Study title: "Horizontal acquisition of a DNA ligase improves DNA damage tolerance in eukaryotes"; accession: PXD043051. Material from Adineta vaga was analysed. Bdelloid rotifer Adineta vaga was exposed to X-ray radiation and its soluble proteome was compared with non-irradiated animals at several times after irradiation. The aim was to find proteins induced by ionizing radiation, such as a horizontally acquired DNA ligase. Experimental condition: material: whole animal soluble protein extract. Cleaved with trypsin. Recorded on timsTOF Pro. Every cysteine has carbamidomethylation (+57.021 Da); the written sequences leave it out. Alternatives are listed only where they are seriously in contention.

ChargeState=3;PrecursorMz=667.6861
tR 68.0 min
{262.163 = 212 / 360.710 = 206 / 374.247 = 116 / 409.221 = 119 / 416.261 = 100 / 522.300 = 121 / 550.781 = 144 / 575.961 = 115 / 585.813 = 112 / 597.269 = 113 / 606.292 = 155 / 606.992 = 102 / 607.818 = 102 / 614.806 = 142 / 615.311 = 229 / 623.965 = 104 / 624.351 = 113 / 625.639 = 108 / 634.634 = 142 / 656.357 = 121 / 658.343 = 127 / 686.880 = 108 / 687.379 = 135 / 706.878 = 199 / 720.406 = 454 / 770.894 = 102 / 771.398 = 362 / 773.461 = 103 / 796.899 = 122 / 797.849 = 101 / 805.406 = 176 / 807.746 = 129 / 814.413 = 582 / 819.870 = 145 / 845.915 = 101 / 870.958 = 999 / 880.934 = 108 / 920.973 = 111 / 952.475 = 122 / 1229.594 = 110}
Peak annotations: y6 2+ at 360.710 | b3 at 374.247 | y3 at 409.221 | y4 at 522.300 | y10-NH3 2+ at 606.292 | y10 2+ at 614.806 | y12 2+ at 706.878 | y6 at 720.406 | y13 2+ at 770.894 | b7 at 773.461 | y14-H2O 2+ at 805.406 | y14 2+ at 814.413 | y15 2+ at 870.958
Best match: FLISQALHNEQPTLFSR
Match confidence: 99%
Chemical formula: C91H141N25O26
Calculated mass: 2000.0480 Da
Precursor mass error: -5.7 ppm
Explained intensity: 49%
Neutral mass: 2000.036 Da
Order not shown by the fragments: F1-L2, A6-L7, H8-Q11, P12-T13, F15-R17